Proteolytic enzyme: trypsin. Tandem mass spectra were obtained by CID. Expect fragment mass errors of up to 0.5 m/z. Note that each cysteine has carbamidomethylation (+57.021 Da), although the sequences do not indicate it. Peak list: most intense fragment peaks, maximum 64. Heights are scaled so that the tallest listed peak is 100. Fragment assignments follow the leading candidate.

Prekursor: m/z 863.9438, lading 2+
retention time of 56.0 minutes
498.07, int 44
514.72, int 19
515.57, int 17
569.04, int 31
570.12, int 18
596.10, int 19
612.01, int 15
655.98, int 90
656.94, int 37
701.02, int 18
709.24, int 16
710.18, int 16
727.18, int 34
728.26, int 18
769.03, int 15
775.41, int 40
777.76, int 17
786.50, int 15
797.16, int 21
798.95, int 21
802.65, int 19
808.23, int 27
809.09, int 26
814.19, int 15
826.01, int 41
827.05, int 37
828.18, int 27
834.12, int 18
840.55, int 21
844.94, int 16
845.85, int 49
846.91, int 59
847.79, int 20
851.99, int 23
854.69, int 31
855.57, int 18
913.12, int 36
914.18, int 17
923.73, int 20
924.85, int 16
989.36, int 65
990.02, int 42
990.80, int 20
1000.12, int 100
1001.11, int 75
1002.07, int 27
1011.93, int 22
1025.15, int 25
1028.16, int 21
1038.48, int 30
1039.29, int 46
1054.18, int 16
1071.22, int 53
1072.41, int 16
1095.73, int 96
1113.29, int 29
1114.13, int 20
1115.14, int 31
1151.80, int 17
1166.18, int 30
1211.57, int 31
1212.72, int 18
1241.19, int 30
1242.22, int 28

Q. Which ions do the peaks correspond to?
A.
498.07	y3+ +YCR
569.04	y4+ +A
655.98	y5+ +S
769.03	y6+ +I
826.01	y7+ +G
913.12	y8+ +S
1000.12	y9+ +S
1113.29	y10+ +I
1241.19	y11+ +Q
727.18	b7+
814.19	b8+ +S
1071.22	b11+ +SGI
596.10	b6-H2O+
709.24	b7-H2O+
797.16	b8-NH3+
854.69	precursor-H2O++
656.94	y5+ isotope
728.26	b7+ isotope
914.18	y8+ isotope
1001.11	y9+ isotope
1072.41	b11+ isotope
1114.13	y10+ isotope
1242.22	y11+ isotope

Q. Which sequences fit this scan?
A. LSSVVQISSGISAYCR
Probability correct: 99%

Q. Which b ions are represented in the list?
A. b7, b8 and b11.

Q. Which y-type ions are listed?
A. y3, y4, y5, y6, y7, y8, y9, y10 and y11.